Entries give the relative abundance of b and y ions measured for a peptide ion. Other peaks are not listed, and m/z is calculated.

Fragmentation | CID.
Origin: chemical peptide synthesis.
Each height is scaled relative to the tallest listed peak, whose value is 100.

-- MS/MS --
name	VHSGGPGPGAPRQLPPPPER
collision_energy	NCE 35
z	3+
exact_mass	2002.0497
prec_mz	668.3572
#m/z	Height	ion
219.608	3	b5++
237.135	13	b2
268.135	3	b6++
324.167	2	b3
401.214	9	y3
438.210	2	b5
535.262	3	b6
592.284	1	b7
593.838	4	y10++
595.320	1	y5
629.357	12	y11++
656.349	21	b14++
657.867	1	y12++
689.337	1	b8
692.373	5	y6
706.394	1	y13++
734.905	2	y14++
783.431	11	y15++
811.942	6	y16++
817.395	2	b10
840.452	44	y17++
883.968	100	y18++
914.448	1	b11

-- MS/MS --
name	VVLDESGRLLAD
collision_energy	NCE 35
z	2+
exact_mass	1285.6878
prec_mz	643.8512
#m/z	Height	ion
199.144	2	b2
205.082	7	y2
312.228	2	b3
318.166	3	y3
427.255	3	b4
428.730	2	b8++
431.250	4	y4
485.272	16	b9++
541.814	39	b10++
544.783	12	y10++
556.298	6	b5
577.332	100	b11++
587.351	9	y5
594.317	2	y11++
731.405	7	y7
856.452	10	b8
860.447	4	y8
969.536	22	b9
975.474	15	y9
1082.620	38	b10
1088.558	10	y10

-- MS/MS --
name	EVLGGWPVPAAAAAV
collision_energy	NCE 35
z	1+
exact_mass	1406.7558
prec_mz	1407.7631
#m/z	Height	ion
570.325	51	y7
642.325	8	b6
739.377	6	b7
766.446	71	y9
838.446	29	b8
935.499	3	b9
952.525	31	y10
1006.536	29	b10
1009.547	10	y11
1066.568	37	y12
1077.573	37	b11
1148.610	47	b12
1179.652	29	y13
1219.647	68	b13
1290.684	100	b14

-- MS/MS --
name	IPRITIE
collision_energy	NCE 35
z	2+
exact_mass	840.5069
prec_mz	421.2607
#m/z	Height	ion
148.060	37	y1
211.144	3	b2
261.145	25	y2
291.192	5	b5++
347.734	12	b6++
362.192	5	y3
364.719	28	y6++
367.245	6	b3
475.276	3	y4
480.329	5	b4
581.377	44	b5
631.377	11	y5
694.461	100	b6
728.430	43	y6

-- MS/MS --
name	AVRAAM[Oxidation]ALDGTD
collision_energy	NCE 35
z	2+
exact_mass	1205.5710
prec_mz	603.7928
#m/z	Height	ion
235.092	5	y2
292.114	5	y3
327.214	7	b3
344.184	1	b7++
398.251	3	b4
400.726	3	b8++
407.141	19	y4
458.239	7	b9++
469.288	8	b5
486.750	10	b10++
518.740	6	y10++
520.225	9	y5
537.274	100	b11++
568.274	4	y11++
591.262	7	y6
616.324	11	b6
687.361	8	b7
738.297	3	y7
800.445	62	b8
809.335	2	y8
880.372	6	y9
915.472	26	b9
972.493	13	b10
1036.473	2	y10

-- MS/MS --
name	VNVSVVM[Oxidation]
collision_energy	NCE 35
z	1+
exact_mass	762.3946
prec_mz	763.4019
#m/z	Height	ion
265.122	30	y2
313.187	14	b3
364.190	16	y3
400.219	12	b4
451.222	34	y4
499.287	100	b5
550.291	40	y5
598.356	98	b6
664.333	5	y6

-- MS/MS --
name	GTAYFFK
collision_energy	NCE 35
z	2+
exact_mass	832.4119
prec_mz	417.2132
#m/z	Height	ion
147.113	2	y1
159.076	24	b2
230.114	2	b3
294.181	5	y2
338.179	4	y5++
388.703	4	y6++
393.177	4	b4
441.250	10	y3
540.245	3	b5
604.313	31	y4
675.350	100	y5
687.314	4	b6